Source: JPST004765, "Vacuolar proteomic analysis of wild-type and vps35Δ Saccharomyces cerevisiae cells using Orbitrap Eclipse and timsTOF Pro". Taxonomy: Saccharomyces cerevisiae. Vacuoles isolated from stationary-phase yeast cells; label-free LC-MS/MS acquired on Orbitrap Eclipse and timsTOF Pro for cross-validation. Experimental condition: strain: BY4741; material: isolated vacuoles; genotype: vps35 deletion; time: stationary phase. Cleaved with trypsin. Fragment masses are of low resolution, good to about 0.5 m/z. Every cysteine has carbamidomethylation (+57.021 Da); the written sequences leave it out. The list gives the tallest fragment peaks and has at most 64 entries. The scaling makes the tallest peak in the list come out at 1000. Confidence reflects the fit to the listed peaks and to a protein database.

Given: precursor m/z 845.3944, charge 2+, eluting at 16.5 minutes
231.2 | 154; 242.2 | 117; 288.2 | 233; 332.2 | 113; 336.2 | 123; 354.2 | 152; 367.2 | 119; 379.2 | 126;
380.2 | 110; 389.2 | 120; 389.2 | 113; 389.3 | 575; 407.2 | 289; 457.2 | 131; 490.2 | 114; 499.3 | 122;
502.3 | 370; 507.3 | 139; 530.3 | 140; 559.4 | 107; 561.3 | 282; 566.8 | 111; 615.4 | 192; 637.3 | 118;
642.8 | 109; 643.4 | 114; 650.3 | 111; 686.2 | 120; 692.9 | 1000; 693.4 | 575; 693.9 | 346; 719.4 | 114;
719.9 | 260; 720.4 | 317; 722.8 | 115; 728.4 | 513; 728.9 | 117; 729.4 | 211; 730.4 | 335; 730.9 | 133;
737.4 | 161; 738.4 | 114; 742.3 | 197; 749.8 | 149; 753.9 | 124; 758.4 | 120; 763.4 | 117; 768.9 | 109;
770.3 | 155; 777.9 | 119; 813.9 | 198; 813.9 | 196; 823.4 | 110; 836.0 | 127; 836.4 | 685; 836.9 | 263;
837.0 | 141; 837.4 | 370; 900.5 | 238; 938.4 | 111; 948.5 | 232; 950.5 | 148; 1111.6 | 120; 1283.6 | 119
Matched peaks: 332.2 [y(4)+] | 389.3 [y(5)+ +G] | 502.3 [y(6)+ +I] | 615.4 [y(7)+ +L] | 730.4 [y(8)+ +D] | 948.5 [y(10)+ +AM(ox)] | 1111.6 [y(11)+ +Y] | 1283.6 [y(13)+ +N(deam)G] | 692.9 [y(14)++ +T] | 728.4 [y(15)++ +A] | 407.2 [b(4)+] | 742.3 [b(7)+ +N(deam)GY] | 288.2 [b(3)-H2O+] | 561.3 [b(6)-H2O+] | 379.2 [a(4)+] | 836.4 [precursor-H2O++]
Peptide call: FSATN(deam)GYAM(ox)DLIGGGAK
How sure: very strong
Close rivals: none
PTMs: deamidation on N5 and oxidation on M9
Elemental formula: C73H112N18O26S
Mass error: +1.6 ppm
Explained intensity: 41%
Backbone bonds with an ion: 10 of 16
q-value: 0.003
Taxon: Saccharomyces cerevisiae
Neutral mass: 1688.774 Da